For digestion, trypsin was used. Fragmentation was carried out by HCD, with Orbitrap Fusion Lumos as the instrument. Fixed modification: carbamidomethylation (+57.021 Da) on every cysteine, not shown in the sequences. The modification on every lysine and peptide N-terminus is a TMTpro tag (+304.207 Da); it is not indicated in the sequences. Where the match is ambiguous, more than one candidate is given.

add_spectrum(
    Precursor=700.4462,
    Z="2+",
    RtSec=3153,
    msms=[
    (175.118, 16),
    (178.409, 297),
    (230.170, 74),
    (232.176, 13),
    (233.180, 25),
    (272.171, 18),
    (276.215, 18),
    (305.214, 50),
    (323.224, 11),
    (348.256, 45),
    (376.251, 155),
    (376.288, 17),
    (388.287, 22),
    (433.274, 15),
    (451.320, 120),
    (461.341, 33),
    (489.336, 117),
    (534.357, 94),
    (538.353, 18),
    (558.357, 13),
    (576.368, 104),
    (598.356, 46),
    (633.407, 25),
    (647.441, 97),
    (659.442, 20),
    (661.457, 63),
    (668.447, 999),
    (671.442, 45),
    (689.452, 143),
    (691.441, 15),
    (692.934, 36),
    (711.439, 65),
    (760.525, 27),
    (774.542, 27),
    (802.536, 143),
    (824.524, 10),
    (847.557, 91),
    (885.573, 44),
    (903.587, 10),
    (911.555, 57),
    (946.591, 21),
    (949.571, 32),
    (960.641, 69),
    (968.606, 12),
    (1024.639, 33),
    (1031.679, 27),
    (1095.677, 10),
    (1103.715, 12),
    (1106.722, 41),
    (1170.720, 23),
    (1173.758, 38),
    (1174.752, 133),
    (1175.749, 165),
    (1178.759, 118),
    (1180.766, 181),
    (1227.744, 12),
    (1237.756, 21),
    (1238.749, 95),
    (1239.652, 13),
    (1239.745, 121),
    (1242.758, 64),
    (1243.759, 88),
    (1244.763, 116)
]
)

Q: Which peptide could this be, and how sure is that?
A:
1. AISILM[+15.9949]K (very high, 98%)

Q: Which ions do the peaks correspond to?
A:
ion	m/z
y1 +K	451.320
y2 +M[+15.9949]	598.356
y3 +L	711.439
y4 +I	824.524
y5 +S	911.555
y6 +I	1024.639
b1 +A	376.251
b2 +I	489.336
b3 +S	576.368
b4 +I	689.452
b5 +L	802.536
b6 +M[+15.9949]	949.571
y2-64	534.357
y3-64	647.441
y4-64	760.525
y5-64	847.557
y6-64	960.641
b3-18	558.357
b4-18	671.442
b6-64	885.573
a1	348.256
a2	461.341
a4	661.457
a5	774.542
p-64^2	668.447
p-18^2	691.441
tag ion	305.214

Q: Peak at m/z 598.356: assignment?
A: m/z 598.356 is labelled y2, which refers to the last 2 residues (MK), charge 1+.

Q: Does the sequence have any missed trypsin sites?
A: Zero missed sites.

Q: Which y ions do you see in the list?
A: y1, y2, y3, y4, y5 and y6.

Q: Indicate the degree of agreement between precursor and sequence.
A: Theory gives m/z 700.4456; the error is then +0.9 ppm.